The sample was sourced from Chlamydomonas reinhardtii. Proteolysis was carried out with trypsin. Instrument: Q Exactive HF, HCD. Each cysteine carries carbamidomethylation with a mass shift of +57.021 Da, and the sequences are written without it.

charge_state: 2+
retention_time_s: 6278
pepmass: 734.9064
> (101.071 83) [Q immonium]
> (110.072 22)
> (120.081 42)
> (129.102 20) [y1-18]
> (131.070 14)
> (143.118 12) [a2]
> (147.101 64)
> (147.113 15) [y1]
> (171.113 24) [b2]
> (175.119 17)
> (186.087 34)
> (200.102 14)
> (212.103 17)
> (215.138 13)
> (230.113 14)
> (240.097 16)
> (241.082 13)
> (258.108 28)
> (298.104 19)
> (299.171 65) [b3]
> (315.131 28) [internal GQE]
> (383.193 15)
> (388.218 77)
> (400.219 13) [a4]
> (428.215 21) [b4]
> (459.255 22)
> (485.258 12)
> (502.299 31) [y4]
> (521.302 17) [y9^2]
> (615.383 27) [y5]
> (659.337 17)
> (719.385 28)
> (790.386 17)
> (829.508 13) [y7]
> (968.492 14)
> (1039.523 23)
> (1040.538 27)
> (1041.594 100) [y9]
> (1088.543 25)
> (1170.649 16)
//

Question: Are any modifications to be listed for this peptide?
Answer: No, there is none to report.

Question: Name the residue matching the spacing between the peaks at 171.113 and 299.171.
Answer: Spacing 128.058 -> glutamine (Q), residue mass 128.059.

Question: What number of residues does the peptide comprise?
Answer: 13 residues.

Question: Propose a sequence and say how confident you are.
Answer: IGQEPDTIINQLK (high, 99%)

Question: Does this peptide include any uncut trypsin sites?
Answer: No.